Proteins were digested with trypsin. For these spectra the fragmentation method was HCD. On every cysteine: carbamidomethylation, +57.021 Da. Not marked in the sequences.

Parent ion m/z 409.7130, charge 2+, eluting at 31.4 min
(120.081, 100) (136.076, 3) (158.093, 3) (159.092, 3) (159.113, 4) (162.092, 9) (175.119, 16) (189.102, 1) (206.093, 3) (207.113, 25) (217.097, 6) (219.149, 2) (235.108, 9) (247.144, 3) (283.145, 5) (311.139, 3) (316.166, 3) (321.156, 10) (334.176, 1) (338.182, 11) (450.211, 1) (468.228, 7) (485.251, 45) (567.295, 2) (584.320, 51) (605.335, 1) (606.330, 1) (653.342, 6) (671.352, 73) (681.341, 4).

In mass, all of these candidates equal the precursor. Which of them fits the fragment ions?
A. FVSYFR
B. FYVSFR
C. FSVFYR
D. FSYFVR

C, which is FSVFYR. Per candidate, the matched b and y ions number 5 for A, 3 for B, 7 for C and 4 for D.

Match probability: 99%
Assigned peaks: imm F = 120.081 | imm Y = 136.076 | y1-NH3 = 158.093 | y1 = 175.119 | a2 = 207.113 | b2-H2O = 217.097 | internal-VF-CO = 219.149 | b2 = 235.108 | internal-VF = 247.144 | internal-FY-CO = 283.145 | internal-FY = 311.139 | b3-H2O = 316.166 | y2-NH3 = 321.156 | b3 = 334.176 | y2 = 338.182 | y3-NH3 = 468.228 | y3 = 485.251 | y4-NH3 = 567.295 | y4 = 584.320 | y5-H2O = 653.342 | y5 = 671.352